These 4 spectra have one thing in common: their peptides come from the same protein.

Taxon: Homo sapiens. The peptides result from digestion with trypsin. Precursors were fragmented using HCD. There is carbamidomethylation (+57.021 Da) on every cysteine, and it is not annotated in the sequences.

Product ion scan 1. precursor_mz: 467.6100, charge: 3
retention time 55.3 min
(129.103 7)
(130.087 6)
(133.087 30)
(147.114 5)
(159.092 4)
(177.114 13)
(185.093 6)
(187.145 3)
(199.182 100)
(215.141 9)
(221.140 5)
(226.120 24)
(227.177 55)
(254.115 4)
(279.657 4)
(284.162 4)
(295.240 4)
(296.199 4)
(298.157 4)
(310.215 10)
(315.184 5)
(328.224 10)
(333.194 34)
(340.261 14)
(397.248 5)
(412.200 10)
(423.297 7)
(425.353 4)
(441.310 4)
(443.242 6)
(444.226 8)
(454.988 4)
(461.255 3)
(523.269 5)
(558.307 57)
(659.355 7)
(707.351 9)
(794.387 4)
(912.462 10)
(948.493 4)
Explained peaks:
- y1+, 147.11
- y2+, 333.19
- y3+, 461.26
- y4+, 558.31
- y4++, 279.66
- y5+, 659.36
- b2+, 227.18
- b3+, 340.26
- y1-H2O+, 129.10
- y1-NH3+, 130.09
- y2-H2O+, 315.18
- y3-H2O+, 443.24
- y3-NH3+, 444.23
- a2+, 199.18
- int(IT-CO), 187.15
- int(IT), 215.14
- int(PQ), 226.12
- int(LIT-H2O), 310.22
- int(LIT), 328.22
- int(PQW), 412.20
- int(LLIT), 441.31
- immonium W, 159.09
Candidate peptides:
#1 LLLITSTTPQWK | secure, 99%

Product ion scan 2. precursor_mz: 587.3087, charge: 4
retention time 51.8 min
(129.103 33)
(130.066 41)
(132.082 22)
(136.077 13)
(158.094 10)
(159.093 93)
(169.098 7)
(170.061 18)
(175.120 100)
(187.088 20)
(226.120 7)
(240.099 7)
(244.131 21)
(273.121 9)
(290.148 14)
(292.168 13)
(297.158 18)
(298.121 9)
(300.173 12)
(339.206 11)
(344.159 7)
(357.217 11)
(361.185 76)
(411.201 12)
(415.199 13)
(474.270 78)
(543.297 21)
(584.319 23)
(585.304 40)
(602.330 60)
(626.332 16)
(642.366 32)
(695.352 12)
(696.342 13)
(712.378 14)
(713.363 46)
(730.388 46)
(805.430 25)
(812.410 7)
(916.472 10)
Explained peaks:
- y1+, 175.12
- y2+, 290.15
- y3+, 361.19
- y4+, 474.27
- y5+, 602.33
- y6+, 730.39
- y7+, 916.47
- b2+, 244.13
- b3+, 357.22
- b4+, 543.30
- b5+, 642.37
- b6+, 805.43
- y1-NH3+, 158.09
- y2-NH3+, 273.12
- y3-NH3+, 344.16
- y5-H2O+, 584.32
- y5-NH3+, 585.30
- y6-H2O+, 712.38
- y6-NH3+, 713.36
- b2-H2O+, 226.12
- b3-H2O+, 339.21
- int(PA), 169.10
- int(YK), 292.17
- int(PAQ), 297.16
- int(LW), 300.17
- int(PAQN), 411.20
- int(DLW), 415.20
- immonium Y, 136.08
- immonium W, 159.09
Candidate peptides:
#1 KDLWVYKPAQNSWQQLADR | secure, 99%

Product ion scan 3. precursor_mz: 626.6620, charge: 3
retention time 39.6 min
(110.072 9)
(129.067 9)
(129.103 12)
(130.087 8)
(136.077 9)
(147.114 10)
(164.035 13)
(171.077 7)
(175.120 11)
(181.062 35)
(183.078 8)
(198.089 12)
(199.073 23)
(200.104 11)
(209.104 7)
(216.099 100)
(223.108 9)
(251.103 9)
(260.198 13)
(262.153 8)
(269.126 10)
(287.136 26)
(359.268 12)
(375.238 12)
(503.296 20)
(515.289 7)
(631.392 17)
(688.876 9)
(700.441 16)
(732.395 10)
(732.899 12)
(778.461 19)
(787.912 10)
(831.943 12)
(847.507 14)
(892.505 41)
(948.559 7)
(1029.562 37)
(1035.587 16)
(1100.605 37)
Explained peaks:
- y1+, 175.12
- y2+, 262.15
- y3+, 375.24
- y4+, 503.30
- y5+, 631.39
- y6+, 778.46
- y7+, 892.51
- y8+, 1029.56
- y8++, 515.29
- y9+, 1100.61
- y11++, 688.88
- y12++, 732.40
- y14++, 831.94
- b2+, 216.10
- b3+, 287.14
- y13-NH3++, 787.91
- b2-H2O+, 198.09
- b2-NH3+, 199.07
- b3-H2O+, 269.13
- int(QA), 200.10
- int(AH), 209.10
- int(SY-CO), 223.11
- int(SY), 251.10
- immonium H, 110.07
- immonium Y, 136.08
- y12++ iso1, 732.90
Candidate peptides:
#1 SQAQSYIAHNFKQLSR | secure, 99%

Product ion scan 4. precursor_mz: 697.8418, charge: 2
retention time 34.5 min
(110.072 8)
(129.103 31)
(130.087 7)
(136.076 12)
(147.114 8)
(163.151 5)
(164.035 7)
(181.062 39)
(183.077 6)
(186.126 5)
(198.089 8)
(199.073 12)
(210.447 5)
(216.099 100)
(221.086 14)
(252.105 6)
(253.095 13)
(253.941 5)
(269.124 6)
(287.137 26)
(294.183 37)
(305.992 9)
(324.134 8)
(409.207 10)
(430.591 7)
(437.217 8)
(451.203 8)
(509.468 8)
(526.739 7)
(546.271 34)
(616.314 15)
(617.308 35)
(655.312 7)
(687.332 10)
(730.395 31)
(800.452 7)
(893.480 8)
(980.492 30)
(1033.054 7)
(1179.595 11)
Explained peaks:
- y1+, 147.11
- y2+, 294.18
- y3+, 409.21
- y4+, 546.27
- y5+, 617.31
- y6+, 730.40
- y8+, 980.49
- y10+, 1179.60
- b2+, 216.10
- b3+, 287.14
- y1-H2O+, 129.10
- y1-NH3+, 130.09
- b2-H2O+, 198.09
- b2-NH3+, 199.07
- b3-H2O+, 269.12
- int(HN(+0.98)), 253.10
- int(AHN(+0.98)), 324.13
- int(IAHN(+0.98)), 437.22
- immonium H, 110.07
- immonium Y, 136.08
Candidate peptides:
#1 SQAQSYIAHN(+0.98)FK | secure, 99%

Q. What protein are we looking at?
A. Kelch repeat and BTB domain-containing protein 7 (KBTBD7, Q8WVZ9).

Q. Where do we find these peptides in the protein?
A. SQAQSYIAHNFK (190-201), SQAQSYIAHNFKQLSR (190-205), KDLWVYKPAQNSWQQLADR (403-421), LLLITSTTPQWK (568-579).

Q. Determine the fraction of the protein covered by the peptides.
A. Coverage = 47/684 residues = 7%.